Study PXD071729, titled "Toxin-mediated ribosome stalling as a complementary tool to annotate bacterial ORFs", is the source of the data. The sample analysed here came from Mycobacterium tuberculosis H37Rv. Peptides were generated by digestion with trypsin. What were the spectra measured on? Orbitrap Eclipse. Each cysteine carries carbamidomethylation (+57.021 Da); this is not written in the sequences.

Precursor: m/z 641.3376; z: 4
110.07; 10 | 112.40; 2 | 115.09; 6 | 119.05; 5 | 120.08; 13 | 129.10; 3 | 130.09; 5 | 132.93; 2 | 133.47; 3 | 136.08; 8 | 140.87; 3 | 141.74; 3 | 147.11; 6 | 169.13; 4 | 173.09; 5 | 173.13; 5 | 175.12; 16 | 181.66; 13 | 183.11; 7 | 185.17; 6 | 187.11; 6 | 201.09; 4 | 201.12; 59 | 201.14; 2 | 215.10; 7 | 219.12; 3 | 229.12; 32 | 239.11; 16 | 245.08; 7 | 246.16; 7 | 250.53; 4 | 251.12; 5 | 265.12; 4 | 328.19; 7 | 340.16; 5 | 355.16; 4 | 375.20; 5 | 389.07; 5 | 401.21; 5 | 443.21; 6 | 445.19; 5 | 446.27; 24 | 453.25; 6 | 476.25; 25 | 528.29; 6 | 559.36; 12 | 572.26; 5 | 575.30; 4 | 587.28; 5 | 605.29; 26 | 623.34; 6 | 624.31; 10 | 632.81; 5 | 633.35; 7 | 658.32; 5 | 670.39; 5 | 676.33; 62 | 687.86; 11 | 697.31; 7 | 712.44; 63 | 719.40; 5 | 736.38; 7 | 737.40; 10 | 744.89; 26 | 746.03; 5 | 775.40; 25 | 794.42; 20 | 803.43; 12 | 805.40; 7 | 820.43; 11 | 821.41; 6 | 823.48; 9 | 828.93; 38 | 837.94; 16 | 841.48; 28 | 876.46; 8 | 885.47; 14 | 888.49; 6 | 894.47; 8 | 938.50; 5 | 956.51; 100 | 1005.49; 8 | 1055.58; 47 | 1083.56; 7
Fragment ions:
y1: 175.12
y3: 375.20
y4: 476.25
y5: 605.29
y6: 676.33
y7: 775.40
y8: 888.49
b2: 239.11
b6: 624.31
b7: 737.40
b14^2: 687.86
b15^2: 744.89
b16^2: 794.42
b17^2: 837.94
b18^2: 894.47
y5-18: 587.28
y6-18: 658.32
b15-17^2: 736.38
b17-18^2: 828.93
b18-18^2: 885.47
H immonium: 110.07
Sequence: HTAINSLVTATHGANVSLVAETAER
Assignment confidence: 99%
Mods: none
Calculated monoisotopic mass: 2561.3198 Da
Error: +0.6 ppm
Matched intensity: 34%
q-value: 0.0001